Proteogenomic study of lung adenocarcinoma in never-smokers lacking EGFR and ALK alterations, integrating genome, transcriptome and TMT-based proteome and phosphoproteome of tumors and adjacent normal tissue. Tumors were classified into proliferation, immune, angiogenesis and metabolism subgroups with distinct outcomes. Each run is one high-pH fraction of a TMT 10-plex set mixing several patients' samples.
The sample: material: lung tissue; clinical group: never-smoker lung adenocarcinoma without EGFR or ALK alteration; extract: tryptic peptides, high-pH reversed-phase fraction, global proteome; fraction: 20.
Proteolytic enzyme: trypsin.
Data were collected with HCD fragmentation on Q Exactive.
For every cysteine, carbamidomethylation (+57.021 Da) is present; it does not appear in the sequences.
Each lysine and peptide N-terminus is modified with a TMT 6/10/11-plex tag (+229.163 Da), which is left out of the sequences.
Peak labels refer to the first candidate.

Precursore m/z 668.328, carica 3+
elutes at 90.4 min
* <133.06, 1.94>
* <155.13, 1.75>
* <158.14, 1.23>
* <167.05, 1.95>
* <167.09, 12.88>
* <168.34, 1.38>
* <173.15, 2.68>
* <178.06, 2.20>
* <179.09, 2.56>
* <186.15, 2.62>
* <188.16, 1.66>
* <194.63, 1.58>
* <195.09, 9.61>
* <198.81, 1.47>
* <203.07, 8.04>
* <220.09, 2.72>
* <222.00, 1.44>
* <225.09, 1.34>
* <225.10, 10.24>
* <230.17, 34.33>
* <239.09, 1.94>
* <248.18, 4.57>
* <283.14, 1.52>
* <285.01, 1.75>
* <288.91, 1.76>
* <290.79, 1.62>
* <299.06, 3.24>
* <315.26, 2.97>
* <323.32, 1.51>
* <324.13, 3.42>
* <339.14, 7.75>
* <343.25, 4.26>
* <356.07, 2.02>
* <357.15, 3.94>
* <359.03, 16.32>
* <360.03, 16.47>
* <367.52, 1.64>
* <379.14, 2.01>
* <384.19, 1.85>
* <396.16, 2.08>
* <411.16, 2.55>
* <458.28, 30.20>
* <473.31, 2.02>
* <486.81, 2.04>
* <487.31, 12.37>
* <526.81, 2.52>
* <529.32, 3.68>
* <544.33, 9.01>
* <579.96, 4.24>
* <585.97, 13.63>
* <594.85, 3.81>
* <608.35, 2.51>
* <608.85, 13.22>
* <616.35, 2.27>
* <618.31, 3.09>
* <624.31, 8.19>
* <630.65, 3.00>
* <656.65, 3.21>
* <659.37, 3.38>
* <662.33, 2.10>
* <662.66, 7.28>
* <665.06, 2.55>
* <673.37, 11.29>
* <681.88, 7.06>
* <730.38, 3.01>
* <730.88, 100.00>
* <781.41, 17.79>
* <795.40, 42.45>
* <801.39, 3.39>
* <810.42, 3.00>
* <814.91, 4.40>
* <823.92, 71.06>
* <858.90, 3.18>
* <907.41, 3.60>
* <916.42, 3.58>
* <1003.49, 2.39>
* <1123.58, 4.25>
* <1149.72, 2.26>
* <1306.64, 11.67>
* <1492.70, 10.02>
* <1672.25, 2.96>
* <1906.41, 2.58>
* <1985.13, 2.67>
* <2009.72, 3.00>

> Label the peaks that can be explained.
133.06 is y1; 220.09 is y2; 357.15 is y3; 343.25 is b1; 458.28 is b2; 529.32 is b3; 616.35 is b4; 487.31 is b5++; 544.33 is b6++; 608.85 is b7++; 673.37 is b8++; 730.88 is b9++; 795.40 is b10++; 823.92 is b11++; 203.07 is y2-NH3; 339.14 is y3-H2O; 396.16 is y4-H2O; 814.91 is b11-H2O++; 315.26 is a1; 662.33 is precursor-H2O+++; 167.09 is internal GH-CO; 195.09 is internal GH; 225.10 is internal HS; 324.13 is internal EGH; 411.16 is internal EGHS; 230.17 is cleaved tag

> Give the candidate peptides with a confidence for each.
IDASKNEEDEGHSN
Est. probability: 99%

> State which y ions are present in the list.
y1, y2 and y3.

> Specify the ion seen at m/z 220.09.
Identity of m/z 220.09: y2 - the last 2 residues (SN), charge 1+.

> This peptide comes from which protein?
Heterogeneous nuclear ribonucleoprotein D0 (HNRNPD, Q14103), residues 68 to 81.

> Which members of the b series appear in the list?
b1, b2, b3, b4, b5, b6, b7, b8, b9, b10 and b11.